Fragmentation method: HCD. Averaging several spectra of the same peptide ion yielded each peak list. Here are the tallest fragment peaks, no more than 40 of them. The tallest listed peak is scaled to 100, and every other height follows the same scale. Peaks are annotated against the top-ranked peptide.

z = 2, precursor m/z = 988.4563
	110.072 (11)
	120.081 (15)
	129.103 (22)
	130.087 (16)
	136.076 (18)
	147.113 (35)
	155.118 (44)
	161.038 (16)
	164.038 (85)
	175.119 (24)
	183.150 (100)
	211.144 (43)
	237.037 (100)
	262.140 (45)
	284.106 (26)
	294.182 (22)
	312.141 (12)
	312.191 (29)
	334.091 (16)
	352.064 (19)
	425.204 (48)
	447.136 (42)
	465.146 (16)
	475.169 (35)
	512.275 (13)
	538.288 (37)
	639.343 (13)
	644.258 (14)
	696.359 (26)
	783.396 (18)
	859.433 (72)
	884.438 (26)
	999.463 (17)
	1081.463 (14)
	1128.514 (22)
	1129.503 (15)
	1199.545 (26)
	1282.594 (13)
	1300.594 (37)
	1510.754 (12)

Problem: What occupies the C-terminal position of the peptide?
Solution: Lysine, i.e. K.

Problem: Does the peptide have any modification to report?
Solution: Yes. The peptide carries the following: a hexose on C3.

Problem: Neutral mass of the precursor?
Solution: 1974.898 Da [(m/z − 1.00728) × 2].

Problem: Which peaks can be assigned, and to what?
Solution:
y1	147.11
y2	262.14
y3	425.20
y4	538.29
y5	639.34
y6	696.36
y7	783.40
y8	884.44
y9	999.46
y10	1128.51
y11	1199.55
y12	1300.59
y1-H2O	129.10
y1-NH3	130.09
y12-H2O	1282.59
int. PIT-H2O	294.18
int. PIT	312.19
int. PITAE	512.28
immonium Y	136.08
y10+i	1129.50

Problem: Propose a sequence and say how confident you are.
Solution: LSC(+162.05)PITAEDTSGTLYDK (confidence 0.99)

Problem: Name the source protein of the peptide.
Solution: Methionyl-tRNA formyltransferase (fmt, P23882), residues 155 to 171.